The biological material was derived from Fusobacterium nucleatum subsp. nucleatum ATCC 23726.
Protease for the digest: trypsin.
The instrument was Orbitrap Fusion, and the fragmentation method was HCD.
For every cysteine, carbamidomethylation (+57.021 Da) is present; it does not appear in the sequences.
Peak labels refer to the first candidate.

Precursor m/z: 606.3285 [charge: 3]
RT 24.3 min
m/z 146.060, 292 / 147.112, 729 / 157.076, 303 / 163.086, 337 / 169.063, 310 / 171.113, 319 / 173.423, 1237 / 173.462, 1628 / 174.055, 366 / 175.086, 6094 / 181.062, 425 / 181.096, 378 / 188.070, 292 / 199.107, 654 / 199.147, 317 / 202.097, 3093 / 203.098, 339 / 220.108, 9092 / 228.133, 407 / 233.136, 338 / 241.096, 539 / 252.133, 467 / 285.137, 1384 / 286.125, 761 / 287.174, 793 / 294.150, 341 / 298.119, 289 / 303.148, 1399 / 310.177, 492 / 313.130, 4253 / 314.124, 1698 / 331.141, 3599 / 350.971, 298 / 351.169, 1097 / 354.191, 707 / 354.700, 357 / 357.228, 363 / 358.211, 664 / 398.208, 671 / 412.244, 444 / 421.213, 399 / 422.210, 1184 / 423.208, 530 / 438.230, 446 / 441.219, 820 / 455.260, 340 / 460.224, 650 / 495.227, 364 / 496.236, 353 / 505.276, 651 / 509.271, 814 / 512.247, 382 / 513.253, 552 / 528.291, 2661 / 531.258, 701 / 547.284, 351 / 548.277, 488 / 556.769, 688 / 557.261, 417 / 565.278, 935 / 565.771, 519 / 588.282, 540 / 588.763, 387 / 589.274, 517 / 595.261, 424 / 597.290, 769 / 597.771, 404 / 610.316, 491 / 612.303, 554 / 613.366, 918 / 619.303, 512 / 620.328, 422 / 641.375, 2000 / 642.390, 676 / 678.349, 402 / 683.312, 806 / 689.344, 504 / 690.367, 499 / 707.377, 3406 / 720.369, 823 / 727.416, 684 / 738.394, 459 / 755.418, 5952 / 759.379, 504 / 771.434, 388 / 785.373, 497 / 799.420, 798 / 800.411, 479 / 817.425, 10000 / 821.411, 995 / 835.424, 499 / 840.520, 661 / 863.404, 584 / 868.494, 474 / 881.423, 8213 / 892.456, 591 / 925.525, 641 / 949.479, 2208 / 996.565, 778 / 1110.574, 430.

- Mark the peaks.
  m/z 147.112: y1 +K
m/z 310.177: y2 +Y
m/z 438.230: y3 +Q
m/z 509.271: y4 +A
m/z 610.316: y5 +T
m/z 707.377: y6 +P
m/z 354.191: y6^2
m/z 821.411: y7 +N
m/z 892.456: y8 +A
m/z 949.479: y9 +G
m/z 357.228: b3 +RLS
m/z 528.291: b5 +GN
m/z 641.375: b6 +L
m/z 755.418: b7 +N
m/z 868.494: b8 +I
m/z 925.525: b9 +G
m/z 996.565: b10 +A
m/z 690.367: b14^2
m/z 421.213: y3-NH3
m/z 738.394: b7-NH3
m/z 547.284: b11-NH3^2
m/z 455.260: int NLNI

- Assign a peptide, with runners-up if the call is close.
  - RLSGNLNIGANPTAQYK (confidence 0.99)

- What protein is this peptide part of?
  Outer membrane protein transport protein, Ompp1/FadL/TodX family (HMPREF0397_0080, D5RA45), residues 180 to 196.

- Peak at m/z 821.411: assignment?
  m/z 821.411 corresponds to y7, i.e. the last 7 residues (NPTAQYK), charge 1+.